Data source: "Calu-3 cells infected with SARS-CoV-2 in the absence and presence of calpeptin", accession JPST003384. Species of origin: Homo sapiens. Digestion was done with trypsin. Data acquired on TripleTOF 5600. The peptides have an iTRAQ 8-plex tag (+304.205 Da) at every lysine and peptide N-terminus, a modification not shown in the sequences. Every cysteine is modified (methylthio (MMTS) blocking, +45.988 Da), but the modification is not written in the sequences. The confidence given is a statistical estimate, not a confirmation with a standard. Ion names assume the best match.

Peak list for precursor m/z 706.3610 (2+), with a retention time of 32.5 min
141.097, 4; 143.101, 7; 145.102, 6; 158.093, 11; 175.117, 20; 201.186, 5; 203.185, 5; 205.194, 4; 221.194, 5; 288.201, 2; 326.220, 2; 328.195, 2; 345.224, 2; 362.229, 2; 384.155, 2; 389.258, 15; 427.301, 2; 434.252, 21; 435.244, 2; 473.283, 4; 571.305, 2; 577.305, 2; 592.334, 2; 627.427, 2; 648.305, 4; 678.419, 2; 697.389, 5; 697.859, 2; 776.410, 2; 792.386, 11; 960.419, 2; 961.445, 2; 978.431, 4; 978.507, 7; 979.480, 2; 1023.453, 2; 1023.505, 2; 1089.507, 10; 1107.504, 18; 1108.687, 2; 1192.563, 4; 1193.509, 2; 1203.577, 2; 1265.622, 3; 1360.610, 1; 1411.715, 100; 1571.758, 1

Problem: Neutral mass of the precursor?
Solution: 1410.707 Da, i.e. (m/z − 1.00728) × 2.

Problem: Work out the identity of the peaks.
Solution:
m/z 175.117: y1
m/z 288.201: y2
m/z 389.258: y3
m/z 792.386: y8
m/z 434.252: b1
m/z 1023.453: b7
m/z 158.093: y1-NH3
m/z 961.445: y9-NH3
m/z 592.334: a2
m/z 697.859: parent-NH3++

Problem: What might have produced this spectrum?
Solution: EWGSGSDTLR
Confidence: 98%

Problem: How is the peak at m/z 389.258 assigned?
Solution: The identity of the m/z 389.258 peak is y3: the last 3 residues (TLR), charge 1+.

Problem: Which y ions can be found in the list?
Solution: y1, y2, y3 and y8.

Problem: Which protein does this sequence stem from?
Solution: Sarcoplasmic/endoplasmic reticulum calcium ATPase 2 (ATP2A2, P16615), residues 550 to 559.

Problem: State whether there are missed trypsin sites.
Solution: Count: 0.